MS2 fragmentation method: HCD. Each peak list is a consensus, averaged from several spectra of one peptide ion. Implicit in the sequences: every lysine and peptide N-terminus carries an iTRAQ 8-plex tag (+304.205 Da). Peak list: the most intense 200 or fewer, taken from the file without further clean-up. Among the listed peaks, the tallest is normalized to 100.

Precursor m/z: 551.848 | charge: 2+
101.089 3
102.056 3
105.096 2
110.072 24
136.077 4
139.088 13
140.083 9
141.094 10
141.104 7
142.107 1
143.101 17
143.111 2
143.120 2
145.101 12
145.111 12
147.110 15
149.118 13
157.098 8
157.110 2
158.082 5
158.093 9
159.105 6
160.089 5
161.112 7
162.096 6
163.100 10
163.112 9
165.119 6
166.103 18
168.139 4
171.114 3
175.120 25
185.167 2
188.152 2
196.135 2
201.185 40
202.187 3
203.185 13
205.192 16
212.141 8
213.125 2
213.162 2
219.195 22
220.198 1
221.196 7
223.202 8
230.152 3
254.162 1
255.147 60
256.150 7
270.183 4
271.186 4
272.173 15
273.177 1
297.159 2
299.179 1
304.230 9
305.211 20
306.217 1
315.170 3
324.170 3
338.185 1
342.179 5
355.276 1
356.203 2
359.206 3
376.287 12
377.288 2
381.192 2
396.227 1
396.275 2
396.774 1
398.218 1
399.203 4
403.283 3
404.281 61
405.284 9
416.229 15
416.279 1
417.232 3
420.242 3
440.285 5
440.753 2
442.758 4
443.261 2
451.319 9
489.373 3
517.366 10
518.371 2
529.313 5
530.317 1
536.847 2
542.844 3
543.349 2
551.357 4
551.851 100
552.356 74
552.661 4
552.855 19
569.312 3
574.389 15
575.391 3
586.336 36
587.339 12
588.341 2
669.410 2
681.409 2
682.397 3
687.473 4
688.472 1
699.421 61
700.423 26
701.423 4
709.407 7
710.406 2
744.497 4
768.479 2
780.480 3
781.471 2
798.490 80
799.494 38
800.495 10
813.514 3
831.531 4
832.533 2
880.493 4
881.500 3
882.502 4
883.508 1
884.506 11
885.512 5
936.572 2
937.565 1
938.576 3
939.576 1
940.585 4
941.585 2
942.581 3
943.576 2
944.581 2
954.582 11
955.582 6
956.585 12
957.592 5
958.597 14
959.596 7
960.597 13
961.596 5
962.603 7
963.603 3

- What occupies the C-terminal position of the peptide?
  That is arginine (R).

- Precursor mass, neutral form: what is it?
  1101.681 Da, where the mass equals 2 times (m/z − 1.00728).

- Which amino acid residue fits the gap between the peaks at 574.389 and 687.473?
  The spacing comes out at 113.084. That corresponds to leucine or isoleucine (L/I), residue mass 113.084.

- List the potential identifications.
  VIGIGSPR
Confidence in the match: 99%
Alternative assignments: none found

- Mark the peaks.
  175.120 (y1), 272.173 (y2), 359.206 (y3), 416.229 (y4), 529.313 (y5), 586.336 (y6), 699.421 (y7), 404.281 (b1), 517.366 (b2), 574.389 (b3), 687.473 (b4), 744.497 (b5), 831.531 (b6), 157.110 (y1-H2O), 158.093 (y1-NH3), 254.162 (y2-H2O), 255.147 (y2-NH3), 342.179 (y3-NH3), 398.218 (y4-H2O), 399.203 (y4-NH3), 569.312 (y6-NH3), 681.409 (y7-H2O), 682.397 (y7-NH3), 813.514 (b6-H2O), 376.287 (a1), 489.373 (a2), 542.844 (precursor-H2O++), 551.851 (precursor++), 315.170 (internal GIGS), 305.211 (whole tag), 256.150 (y2-NH3 iso1), 273.177 (y2 iso1), 306.217 (whole tag iso1), 377.288 (a1 iso1), 405.284 (b1 iso1), 417.232 (y4 iso1), 518.371 (b2 iso1), 530.317 (y5 iso1), 543.349 (precursor-H2O++ iso1), 552.356 (precursor++ iso1), 552.855 (precursor++ iso2), 575.391 (b3 iso1), 587.339 (y6 iso1), 588.341 (y6 iso2), 688.472 (b4 iso1), 700.423 (y7 iso1), 701.423 (y7 iso2), 832.533 (b6 iso1)

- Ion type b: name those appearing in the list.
  b1, b2, b3, b4, b5 and b6.

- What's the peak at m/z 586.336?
  m/z 586.336 is labelled y6, which refers to the last 6 residues (GIGSPR), charge 1+.